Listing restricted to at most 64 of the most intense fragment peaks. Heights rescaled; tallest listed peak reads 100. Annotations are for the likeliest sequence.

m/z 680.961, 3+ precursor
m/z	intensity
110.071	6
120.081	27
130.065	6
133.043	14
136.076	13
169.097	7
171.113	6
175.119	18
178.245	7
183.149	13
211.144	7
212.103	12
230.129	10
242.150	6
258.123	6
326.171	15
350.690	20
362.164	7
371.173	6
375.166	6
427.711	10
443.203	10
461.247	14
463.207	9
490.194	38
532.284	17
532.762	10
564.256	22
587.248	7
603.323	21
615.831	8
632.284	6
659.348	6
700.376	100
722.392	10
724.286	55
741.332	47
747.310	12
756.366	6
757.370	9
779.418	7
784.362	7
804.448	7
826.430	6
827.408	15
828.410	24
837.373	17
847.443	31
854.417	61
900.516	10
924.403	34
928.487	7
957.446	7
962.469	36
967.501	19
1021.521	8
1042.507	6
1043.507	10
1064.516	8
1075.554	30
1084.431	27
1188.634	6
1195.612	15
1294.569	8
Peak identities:
- 133.043: imm(C(cam))
- 136.076: imm(Y)
- 175.119: y1
- 230.129: a2
- 258.123: b2
- 326.171: int DPL
- 371.173: int PLC(cam)
- 375.166: int PNY
- 463.207: y3
- 490.194: int PNYD
- 564.256: y4
- 587.248: int PNYDP
- 632.284: b5
- 724.286: y5
- 747.310: b6
- 837.373: y6
- 924.403: y7
- 957.446: b8
- 1084.431: y8
- 1294.569: y10
Top candidate: WAPNYDPLC(cam)SLC(cam)TC(cam)QR
Posterior probability: 0.99
Formula: C86H129N25O27S3
Share of listed intensity explained: 32%
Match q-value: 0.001
From protein: Chordin (CHRD, Q9H2X0)
Residues: 718-733
Taxon: Homo sapiens
Observed mass: 2039.861 Da
Order not fixed by the main ion series: W1-A2, P3-Y5, P7-L8, C14-Q15

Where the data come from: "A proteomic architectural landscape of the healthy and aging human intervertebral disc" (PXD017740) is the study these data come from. Material from Homo sapiens was analysed. The sample: material: intervertebral disc; extract: 4M guanidine hydrochloride extract, tryptic peptides; fraction: high pH reversed-phase fraction 2. Digestion: trypsin. Instrument: Orbitrap Fusion Lumos, HCD.